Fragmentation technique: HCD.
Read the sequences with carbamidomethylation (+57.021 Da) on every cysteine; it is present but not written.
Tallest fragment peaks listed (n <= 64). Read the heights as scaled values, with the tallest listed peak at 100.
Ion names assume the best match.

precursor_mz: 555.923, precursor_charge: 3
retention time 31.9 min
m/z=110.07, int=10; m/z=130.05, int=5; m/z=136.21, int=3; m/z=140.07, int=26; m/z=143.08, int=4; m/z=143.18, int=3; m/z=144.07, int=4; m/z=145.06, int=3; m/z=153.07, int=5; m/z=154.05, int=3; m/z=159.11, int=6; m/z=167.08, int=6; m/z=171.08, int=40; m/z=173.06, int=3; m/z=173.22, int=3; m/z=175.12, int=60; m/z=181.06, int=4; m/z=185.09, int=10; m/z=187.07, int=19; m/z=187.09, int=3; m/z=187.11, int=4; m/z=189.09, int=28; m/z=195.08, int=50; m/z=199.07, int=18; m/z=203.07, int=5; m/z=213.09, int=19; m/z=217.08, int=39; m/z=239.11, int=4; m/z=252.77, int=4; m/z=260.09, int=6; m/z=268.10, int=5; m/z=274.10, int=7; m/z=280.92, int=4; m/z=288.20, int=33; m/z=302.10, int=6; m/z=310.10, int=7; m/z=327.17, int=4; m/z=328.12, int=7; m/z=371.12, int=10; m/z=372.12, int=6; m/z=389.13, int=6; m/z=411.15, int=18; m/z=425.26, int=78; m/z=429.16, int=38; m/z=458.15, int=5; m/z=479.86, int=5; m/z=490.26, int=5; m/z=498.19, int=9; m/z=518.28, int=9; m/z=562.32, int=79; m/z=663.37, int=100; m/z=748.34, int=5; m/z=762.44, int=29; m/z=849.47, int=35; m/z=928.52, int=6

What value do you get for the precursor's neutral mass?
Take the m/z, subtract 1.00728, multiply what remains by 3, and you get 1664.747 Da.

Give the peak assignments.
- y1 +R, 175.12
- y2 +I, 288.20
- y3 +H, 425.26
- y4 +H, 562.32
- y5 +T, 663.37
- y6 +V, 762.44
- y7 +S, 849.47
- y9 2+ +GE, 518.28
- b2 +[-17.0265]-QT, 213.09
- b3 +D, 328.12
- b4 +T, 429.16
- b2-H2O, 195.08
- b3-H2O, 310.10
- b4-H2O, 411.15
- b5-H2O, 498.19
- a2, 185.09
- int. DG-CO, 145.06
- int. SV-CO, 159.11
- int. TS-H2O, 171.08
- int. DG, 173.06
- int. GE, 187.07
- int. SV, 187.11
- int. TS, 189.09
- int. TD-H2O, 199.07
- int. SD, 203.07
- int. TD, 217.08
- int. TH, 239.11
- int. SDG, 260.09
- int. GES, 274.10
- int. DGE, 302.10
- int. SDGE, 389.13
- imm(H), 110.07

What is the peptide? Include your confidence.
{"[-17.0265]-QTDTSDGESVTHHIR": 0.99}

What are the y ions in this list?
y1, y2, y3, y4, y5, y6, y7 and y9.